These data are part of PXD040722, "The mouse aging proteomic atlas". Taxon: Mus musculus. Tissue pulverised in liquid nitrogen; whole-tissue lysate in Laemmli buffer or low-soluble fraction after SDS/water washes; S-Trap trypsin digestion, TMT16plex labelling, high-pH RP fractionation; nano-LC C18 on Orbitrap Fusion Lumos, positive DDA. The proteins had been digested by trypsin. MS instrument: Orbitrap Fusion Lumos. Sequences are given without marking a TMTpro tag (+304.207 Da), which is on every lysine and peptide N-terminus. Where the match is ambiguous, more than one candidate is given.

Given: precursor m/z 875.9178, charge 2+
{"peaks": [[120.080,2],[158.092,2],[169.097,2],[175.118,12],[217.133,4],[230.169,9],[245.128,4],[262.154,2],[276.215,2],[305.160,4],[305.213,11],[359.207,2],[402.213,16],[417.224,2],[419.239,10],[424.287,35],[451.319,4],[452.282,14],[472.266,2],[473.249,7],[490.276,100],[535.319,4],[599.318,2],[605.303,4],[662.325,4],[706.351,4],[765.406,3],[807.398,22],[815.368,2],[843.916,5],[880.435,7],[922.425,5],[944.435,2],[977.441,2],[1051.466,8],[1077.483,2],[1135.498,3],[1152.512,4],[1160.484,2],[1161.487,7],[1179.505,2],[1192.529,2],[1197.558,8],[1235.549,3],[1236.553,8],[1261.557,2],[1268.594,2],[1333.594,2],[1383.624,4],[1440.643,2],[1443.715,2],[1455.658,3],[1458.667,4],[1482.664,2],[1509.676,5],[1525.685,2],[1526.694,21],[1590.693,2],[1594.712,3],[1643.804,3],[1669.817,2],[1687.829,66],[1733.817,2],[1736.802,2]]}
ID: FM(ox)TEDTTDAPFR (firm, 99%)
Mods: oxidation on M2 | Chemical formula: C70[13C]7H116N16[15N]2O26S | Calculated mass: 1749.8204 Da | Mass error: +0.3 ppm | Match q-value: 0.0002 | Protein: Leukocyte elastase inhibitor A (Serpinb1a, Q9D154) | Organism: Mus musculus | Neutral mass: 1749.821 Da
Peak annotations: y1 (175.118); y3 (419.239); y4 (490.276); y5 (605.303); y6 (706.351); y7 (807.398); y8 (922.425); y9 (1051.466); y10 (1152.512); b1 (452.282); b2 (599.318); b5 (944.435); b8 (1261.557); y1-NH3 (158.092); y2-NH3 (305.160); y3-NH3 (402.213); y4-H2O (472.266); y4-NH3 (473.249); y10-NH3 (1135.498); y11-CH4SO (1235.549); b2-CH4SO (535.319); b4-CH4SO (765.406); b5-CH4SO (880.435); b8-CH4SO (1197.558); b9-CH4SO (1268.594); a1 (424.287); p-CH4SO 2+ (843.916); internal AP (169.097); internal PF-CO (217.133); internal PF (245.128); Imm-F (120.080); whole tag (305.213)